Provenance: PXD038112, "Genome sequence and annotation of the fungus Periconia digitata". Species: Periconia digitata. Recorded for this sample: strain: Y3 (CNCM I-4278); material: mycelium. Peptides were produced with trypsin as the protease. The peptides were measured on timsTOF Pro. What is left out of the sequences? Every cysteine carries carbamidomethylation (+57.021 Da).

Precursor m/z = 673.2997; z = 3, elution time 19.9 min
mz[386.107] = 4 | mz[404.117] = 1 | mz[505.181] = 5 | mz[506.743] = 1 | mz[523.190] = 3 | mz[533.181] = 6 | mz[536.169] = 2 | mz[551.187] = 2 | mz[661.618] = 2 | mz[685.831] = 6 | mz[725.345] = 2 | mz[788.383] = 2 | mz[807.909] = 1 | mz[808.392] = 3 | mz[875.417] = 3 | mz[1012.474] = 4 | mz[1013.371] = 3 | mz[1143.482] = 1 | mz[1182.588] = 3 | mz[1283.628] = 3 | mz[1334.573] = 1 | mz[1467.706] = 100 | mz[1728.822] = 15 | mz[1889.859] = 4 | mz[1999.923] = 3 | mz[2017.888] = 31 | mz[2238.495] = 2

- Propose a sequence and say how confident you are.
  ECNFPSTAVHSGIDQAER
Confidence: firm

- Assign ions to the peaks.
  386.107 b3-H2O, 404.117 b3, 506.743 y9++, 523.190 a4, 533.181 b4-H2O, 551.187 b4, 685.831 y13++, 725.345 y14-H2O++, 788.383 y7, 875.417 y8, 1012.474 y9, 1143.482 b10, 1182.588 y11, 1283.628 y12, 1467.706 y14, 1728.822 y16, 2017.888 precursor

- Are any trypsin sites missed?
  None present.

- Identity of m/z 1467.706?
  Peak m/z 1467.706 -> y14: the last 14 residues (PSTAVHSGIDQAER), charge 1+.